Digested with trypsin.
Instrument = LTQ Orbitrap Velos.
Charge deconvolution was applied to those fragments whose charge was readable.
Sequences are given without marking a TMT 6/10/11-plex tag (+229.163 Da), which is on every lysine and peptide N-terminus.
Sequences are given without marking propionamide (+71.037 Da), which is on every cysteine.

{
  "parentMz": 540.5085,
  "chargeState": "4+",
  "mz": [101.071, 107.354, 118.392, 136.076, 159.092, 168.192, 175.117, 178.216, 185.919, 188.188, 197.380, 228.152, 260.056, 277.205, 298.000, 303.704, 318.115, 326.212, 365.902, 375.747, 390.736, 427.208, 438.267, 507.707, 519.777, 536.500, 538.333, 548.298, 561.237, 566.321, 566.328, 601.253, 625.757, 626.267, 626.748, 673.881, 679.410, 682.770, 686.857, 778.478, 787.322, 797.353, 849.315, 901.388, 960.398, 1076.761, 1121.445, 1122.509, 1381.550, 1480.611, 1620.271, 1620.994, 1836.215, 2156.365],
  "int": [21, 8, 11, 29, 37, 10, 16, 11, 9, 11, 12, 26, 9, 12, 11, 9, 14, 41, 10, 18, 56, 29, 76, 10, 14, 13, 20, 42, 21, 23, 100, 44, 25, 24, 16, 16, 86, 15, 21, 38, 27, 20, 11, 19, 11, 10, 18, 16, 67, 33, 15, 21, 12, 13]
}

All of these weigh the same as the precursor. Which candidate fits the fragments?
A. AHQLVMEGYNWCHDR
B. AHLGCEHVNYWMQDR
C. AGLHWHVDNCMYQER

Choice A (AHQLVMEGYNWCHDR).

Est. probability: 99%
Fragment annotation:
101.071: Q immonium
136.076: Y immonium
159.092: W immonium
175.117: y1
318.115: internal MEG
427.208: y3
438.267: b2
519.777: b7^2
538.333: a3
548.298: b8^2
561.237: y8^2
566.328: b3
601.253: y4
625.757: y9^2
679.410: b4
682.770: y10-17^2
686.857: b10^2
778.478: b5
787.322: y5
797.353: y12^2
901.388: y6
1121.445: y8
1381.550: y10
1480.611: y11